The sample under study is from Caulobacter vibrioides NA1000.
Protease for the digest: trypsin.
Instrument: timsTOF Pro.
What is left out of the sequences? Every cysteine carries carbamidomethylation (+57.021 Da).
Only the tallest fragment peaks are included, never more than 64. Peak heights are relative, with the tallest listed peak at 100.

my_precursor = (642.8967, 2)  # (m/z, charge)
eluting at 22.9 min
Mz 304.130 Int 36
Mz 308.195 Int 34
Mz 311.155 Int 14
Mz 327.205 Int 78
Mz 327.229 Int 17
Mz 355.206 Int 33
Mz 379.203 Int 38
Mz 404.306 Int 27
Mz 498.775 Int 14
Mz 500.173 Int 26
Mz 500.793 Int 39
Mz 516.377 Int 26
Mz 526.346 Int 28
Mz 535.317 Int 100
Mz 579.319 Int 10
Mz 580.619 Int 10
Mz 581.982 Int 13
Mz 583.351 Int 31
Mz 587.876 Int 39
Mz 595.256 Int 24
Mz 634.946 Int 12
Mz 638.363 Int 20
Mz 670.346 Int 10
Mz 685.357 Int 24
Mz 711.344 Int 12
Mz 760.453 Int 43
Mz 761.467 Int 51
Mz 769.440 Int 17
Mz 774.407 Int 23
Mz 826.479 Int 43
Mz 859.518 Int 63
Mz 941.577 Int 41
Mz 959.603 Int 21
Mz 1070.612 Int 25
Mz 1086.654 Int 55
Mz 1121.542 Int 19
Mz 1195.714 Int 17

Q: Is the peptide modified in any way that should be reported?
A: No, nothing to report.

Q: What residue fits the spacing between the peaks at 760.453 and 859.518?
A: Spacing 99.065 -> valine (V), residue mass 99.068.

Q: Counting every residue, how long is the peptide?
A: Its length is 11 residues.

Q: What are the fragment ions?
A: 516.377 = y4 | 760.453 = y6 +ED | 859.518 = y7 +V | 1086.654 = y9 +QV | 327.205 = b3 +VVQ | 941.577 = y8-17 | 535.317 = y9-17^2

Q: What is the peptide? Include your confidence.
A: VVQVVEDLKKK, probability 99%

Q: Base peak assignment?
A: Ion: y9-17^2. m/z: 535.317. Corresponds to the last 9 residues (QVVEDLKKK), charge 2+ after loss of ammonia.

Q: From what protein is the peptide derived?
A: Acyl-CoA dehydrogenase (CCNA_00726, A0A0H3C5E8), residues 45 to 55.

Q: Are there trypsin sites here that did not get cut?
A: 2 skipped, after K9 and K10.

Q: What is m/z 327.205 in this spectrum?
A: At m/z 327.205: b3, corresponding to the first 3 residues (VVQ), charge 1+.